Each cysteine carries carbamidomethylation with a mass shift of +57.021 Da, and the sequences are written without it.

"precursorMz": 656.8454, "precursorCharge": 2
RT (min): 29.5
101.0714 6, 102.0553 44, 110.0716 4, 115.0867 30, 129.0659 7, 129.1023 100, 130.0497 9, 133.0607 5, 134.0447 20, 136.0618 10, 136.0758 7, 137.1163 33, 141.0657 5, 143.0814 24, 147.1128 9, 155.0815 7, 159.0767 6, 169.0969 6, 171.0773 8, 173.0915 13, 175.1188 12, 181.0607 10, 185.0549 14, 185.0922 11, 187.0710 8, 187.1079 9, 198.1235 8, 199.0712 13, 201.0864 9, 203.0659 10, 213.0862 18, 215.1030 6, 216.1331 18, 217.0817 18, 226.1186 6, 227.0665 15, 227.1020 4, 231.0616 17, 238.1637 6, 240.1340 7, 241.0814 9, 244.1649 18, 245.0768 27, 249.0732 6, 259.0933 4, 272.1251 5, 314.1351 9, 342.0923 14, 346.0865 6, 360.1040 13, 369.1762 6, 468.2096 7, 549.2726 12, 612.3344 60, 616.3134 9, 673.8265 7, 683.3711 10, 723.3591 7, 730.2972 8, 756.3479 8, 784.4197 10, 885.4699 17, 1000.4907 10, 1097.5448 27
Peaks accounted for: 147.1128 [y1 +K], 244.1649 [y2 +P], 612.3344 [y6], 683.3711 [y7 +A], 784.4197 [y8 +T], 885.4699 [y9 +T], 1000.4907 [y10 +D], 1097.5448 [y11 +P], 549.2726 [y11^2], 216.1331 [b2 +SK], 129.1023 [y1-H2O], 198.1235 [b2-H2O], 272.1251 [PSS internal], 314.1351 [PDT internal], 369.1762 [PPSS internal]
Likeliest peptide: SKPDTTAPPSSPK
ID confidence: very strong
Mods: none; Molecular formula: C56H93N15O21; Monoisotopic mass: 1311.6670 Da; Explained intensity: 36%; Bond coverage: 8 of 12; Protein match: Calnexin (CANX, P27824); Protein positions: 45-57; Organism: Homo sapiens; Measured neutral mass: 1311.676 Da; Stretches of unproven order: S1-K2, P8-S11

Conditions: In terms of species, the sample is from Homo sapiens. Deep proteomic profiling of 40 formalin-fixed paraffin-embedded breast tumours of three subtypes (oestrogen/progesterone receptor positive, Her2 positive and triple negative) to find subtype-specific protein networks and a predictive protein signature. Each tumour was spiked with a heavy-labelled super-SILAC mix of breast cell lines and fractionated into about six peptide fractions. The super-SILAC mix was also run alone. The sample: material: breast tumour tissue (FFPE) spiked with super-SILAC mix. Fragment ions were generated by HCD.